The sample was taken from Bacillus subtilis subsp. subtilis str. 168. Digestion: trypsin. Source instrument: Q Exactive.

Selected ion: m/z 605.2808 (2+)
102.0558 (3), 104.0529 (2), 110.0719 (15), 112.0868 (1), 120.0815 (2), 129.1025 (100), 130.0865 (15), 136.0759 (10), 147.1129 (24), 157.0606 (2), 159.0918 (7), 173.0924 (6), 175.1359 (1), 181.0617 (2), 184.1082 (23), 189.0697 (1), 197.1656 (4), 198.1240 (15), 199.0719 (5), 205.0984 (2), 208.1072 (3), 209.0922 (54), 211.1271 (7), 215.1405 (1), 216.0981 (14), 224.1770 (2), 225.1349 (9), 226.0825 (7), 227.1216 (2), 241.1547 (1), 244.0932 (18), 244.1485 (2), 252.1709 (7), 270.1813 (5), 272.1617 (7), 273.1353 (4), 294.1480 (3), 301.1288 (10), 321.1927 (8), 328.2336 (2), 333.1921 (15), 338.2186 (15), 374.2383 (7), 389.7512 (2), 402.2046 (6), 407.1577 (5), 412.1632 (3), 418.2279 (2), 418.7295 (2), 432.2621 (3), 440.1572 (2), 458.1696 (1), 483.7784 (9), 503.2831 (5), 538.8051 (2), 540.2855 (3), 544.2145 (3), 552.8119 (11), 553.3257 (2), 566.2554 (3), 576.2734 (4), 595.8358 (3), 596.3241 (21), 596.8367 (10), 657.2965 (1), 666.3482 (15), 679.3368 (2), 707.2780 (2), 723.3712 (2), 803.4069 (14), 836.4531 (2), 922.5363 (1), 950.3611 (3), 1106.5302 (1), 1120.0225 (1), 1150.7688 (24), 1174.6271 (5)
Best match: NEYHYEGGIK (confidence 99%)
Molecular formula: C54H76N14O18; Monoisotopic mass: 1208.5462 Da; Intensity explained: 43%; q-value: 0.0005; From protein: DNA gyrase subunit B (gyrB, P05652); Organism: Bacillus subtilis; Precursor neutral mass: 1208.547 Da
Peaks accounted for: E immonium 102.06; H immonium 110.07; y_1-H2O 129.10; y_1-NH3 130.09; Y immonium 136.08; y_1 147.11; a_2 216.10; b_2-H2O 226.08; b_2 244.09; y_4 374.24; y_7^2 402.20; b_3 407.16; y_5 503.28; b_4 544.21; y_6 666.35; b_5 707.28; y_7 803.41; b_8 950.36